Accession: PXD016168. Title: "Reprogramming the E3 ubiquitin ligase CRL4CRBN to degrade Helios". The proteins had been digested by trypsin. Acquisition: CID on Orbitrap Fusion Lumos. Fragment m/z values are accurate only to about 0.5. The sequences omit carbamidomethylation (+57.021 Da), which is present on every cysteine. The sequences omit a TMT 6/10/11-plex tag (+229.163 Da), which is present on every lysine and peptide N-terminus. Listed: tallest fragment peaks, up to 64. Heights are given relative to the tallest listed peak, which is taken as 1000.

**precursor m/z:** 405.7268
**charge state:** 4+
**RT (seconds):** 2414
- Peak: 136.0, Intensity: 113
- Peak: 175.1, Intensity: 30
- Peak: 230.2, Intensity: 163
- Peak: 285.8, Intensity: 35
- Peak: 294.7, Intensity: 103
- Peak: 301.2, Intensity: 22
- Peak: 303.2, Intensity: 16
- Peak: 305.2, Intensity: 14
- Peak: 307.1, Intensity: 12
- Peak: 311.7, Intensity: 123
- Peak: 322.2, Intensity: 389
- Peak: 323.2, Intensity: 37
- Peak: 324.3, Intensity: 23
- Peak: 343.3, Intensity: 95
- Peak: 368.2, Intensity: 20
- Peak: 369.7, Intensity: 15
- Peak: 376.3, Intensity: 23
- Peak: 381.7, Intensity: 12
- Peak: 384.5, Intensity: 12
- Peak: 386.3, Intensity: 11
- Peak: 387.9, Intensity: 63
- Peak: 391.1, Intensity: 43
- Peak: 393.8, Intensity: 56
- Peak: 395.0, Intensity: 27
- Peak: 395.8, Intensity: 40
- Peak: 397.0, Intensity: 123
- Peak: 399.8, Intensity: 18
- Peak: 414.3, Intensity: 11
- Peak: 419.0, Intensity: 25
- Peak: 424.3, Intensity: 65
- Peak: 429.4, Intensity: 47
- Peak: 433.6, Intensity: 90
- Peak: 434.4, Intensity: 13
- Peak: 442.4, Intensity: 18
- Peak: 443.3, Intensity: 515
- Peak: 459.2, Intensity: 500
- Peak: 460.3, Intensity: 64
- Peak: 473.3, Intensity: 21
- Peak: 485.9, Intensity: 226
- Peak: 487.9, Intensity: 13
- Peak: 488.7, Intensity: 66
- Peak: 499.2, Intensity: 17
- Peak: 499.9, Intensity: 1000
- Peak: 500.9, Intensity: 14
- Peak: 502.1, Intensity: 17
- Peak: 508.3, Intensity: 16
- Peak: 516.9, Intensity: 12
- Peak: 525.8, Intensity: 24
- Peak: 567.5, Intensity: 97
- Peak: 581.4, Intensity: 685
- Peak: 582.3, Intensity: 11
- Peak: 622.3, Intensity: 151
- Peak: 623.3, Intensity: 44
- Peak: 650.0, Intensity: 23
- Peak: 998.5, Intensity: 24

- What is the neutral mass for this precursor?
  Take the m/z, subtract 1.00728, multiply what remains by 4, and you get 1618.878 Da.

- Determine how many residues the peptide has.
  Residues: 11.

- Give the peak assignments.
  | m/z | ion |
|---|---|
| 175.1 | y1 +R |
| 322.2 | y2 +F |
| 459.2 | y3 +H |
| 230.2 | y3^2 |
| 622.3 | y4 +Y |
| 311.7 | y4^2 |
| 368.2 | y5^2 +I |
| 525.8 | y8^2 +DEA |
| 301.2 | b1 +A |
| 285.8 | b3^2 +IR |
| 343.3 | b4^2 +D |
| 443.3 | b6^2 +EA |
| 998.5 | b7 +I |
| 499.9 | b7^2 |
| 581.4 | b8^2 +Y |
| 650.0 | b9^2 +H |
| 433.6 | b9^3 |
| 397.0 | y9-H2O^3 |
| 136.0 | immonium Y |
| 460.3 | y3 M+1 |
| 623.3 | y4 M+1 |

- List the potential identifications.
  AIRDEAIYHFR
Est. probability: 0.99

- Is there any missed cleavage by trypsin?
  n = 1; after R3.

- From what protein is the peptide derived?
  Complex I intermediate-associated protein 30, mitochondrial (NDUFAF1, Q9Y375), residues 85 to 95.